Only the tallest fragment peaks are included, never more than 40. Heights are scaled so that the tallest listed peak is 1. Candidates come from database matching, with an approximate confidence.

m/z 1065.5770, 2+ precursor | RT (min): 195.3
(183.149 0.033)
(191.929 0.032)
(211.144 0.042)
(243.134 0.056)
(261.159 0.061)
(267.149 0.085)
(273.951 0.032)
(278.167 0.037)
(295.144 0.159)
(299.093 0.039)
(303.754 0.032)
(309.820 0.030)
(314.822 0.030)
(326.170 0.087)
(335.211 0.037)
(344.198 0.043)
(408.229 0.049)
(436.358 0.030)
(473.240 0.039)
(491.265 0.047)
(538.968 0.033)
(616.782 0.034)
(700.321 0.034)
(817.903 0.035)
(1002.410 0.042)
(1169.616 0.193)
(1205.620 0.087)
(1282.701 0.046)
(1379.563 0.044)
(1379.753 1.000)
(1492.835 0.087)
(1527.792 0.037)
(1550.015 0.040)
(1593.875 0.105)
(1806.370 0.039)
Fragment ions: internal-LP-CO 183.149; internal-LP 211.144; internal-LE 243.134; internal-FL 261.159; a2 267.149; b2 295.144; b3 408.229; y6-NH3 700.321; y10 1169.616; y11 1282.701; y12 1379.753; y13 1492.835; y14 1593.875
Top hit: FFLETLPLPIELLENADR
How sure: 90%
Calculated mass: 2129.1409 Da; Cleavages seen: 7 of 17; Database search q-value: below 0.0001; Protein: DsrM protein (dsrM, Q8KAB9); Location: 147-164; Precursor neutral mass: 2129.139 Da; Stretches of unproven order: P9-R18

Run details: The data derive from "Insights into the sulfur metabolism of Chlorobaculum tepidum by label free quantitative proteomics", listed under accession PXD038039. The sample is from Chlorobaculum tepidum TLS. Experimental condition: material: whole cell lysate; time: 40 hours post incubation. Digestion: trypsin. MS2 fragmentation method: HCD.